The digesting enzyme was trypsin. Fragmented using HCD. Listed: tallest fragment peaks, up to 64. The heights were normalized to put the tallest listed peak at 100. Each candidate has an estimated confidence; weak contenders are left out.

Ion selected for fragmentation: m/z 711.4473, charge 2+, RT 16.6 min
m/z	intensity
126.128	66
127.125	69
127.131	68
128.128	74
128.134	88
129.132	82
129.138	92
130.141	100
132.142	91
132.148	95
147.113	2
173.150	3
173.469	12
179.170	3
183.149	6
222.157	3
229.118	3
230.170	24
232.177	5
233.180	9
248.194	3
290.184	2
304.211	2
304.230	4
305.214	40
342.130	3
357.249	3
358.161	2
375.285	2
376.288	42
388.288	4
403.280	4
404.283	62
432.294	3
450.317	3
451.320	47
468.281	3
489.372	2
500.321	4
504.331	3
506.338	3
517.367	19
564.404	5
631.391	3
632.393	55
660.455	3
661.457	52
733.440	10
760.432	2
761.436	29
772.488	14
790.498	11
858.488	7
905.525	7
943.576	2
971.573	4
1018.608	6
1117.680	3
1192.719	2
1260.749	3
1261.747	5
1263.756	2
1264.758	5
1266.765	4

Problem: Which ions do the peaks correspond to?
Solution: 451.320 -> y1, 564.404 -> y2, 661.457 -> y3, 790.498 -> y4, 905.525 -> y5, 1018.608 -> y6, 404.283 -> b1, 517.367 -> b2, 632.393 -> b3, 761.436 -> b4, 858.488 -> b5, 971.573 -> b6, 772.488 -> y4-H2O, 376.288 -> a1, 489.372 -> a2, 733.440 -> a4, 943.576 -> a6, 342.130 -> int DEP, 358.161 -> int IDE, 305.214 -> cleaved tag

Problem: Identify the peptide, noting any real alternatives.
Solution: (itraq8)-VIDEPIK(itraq8) (confident)